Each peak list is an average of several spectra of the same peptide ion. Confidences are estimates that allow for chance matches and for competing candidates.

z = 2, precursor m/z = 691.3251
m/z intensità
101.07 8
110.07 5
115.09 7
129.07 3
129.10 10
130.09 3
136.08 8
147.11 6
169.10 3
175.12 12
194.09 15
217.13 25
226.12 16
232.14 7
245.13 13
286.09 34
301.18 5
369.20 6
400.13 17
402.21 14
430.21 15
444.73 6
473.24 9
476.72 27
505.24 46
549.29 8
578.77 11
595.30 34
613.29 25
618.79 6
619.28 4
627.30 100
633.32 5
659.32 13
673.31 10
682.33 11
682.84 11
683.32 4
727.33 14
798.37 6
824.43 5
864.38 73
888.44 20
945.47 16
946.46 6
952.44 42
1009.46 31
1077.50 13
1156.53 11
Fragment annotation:
175.12: y1 +R
232.14: y2 +G
369.20: y3 +H
613.29: y5 +PM(+15.99)
727.33: y6 +N
798.37: y7 +A
952.44: y9 +PG
476.72: y9++
1009.46: y10 +G
505.24: y10++
1156.53: y11 +F
578.77: y11++
627.30: y12++ +P
129.07: b2 +GA
226.12: b3 +P
430.21: b5 +FG
549.29: y5-CH4SO
888.44: y9-CH4SO
444.73: y9-CH4SO++
945.47: y10-CH4SO
473.24: y10-CH4SO++
595.30: y12-CH4SO++
101.07: a2
402.21: a5
659.32: precursor-CH4SO++
682.33: precursor-H2O++
169.10: int(AP)
217.13: int(PF-CO)
245.13: int(PF)
110.07: immonium H
946.46: y10-CH4SO isotope
Best hit: GAPFGPGANPM(+15.99)HGR - 99%
Elemental formula: C59H88N20O17S | Backbone bonds with an ion: 10 of 13 | Species: Escherichia coli | Stretches of unproven order: G1-A2, P6-G7, P10-M11

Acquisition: Species of origin: Escherichia coli. Ions fragmented via HCD.